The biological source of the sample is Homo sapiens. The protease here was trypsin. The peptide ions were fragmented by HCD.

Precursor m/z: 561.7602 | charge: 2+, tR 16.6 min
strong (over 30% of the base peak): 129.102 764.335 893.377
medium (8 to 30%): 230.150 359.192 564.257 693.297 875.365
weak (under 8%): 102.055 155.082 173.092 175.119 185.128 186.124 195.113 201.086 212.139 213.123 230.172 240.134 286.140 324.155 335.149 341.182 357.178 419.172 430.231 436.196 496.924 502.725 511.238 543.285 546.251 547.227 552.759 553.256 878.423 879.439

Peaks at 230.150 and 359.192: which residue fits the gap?
They sit 129.042 apart, and that matches glutamate (E) (residue mass 129.043).

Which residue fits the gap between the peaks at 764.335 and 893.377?
Spacing 129.042 -> glutamate (E), residue mass 129.043.

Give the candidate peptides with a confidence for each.
TKEAEQTC[Carbamidomethyl]R (very strong, 99%)

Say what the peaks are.
y1: 175.119
y2: 335.149
y3: 436.196
y4: 564.257
y5: 693.297
y6: 764.335
y7: 893.377
y8++: 511.238
b2: 230.150
b3: 359.192
b4: 430.231
y3-NH3: 419.172
y4-NH3: 547.227
y7-H2O: 875.365
y8-NH3++: 502.725
b2-H2O: 212.139
b2-NH3: 213.123
b3-H2O: 341.182
precursor-H2O++: 552.759
internal EA-CO: 173.092
internal EA: 201.086
immonium E: 102.055
precursor-H2O++ iso1: 553.256

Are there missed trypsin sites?
n = 1; after K2.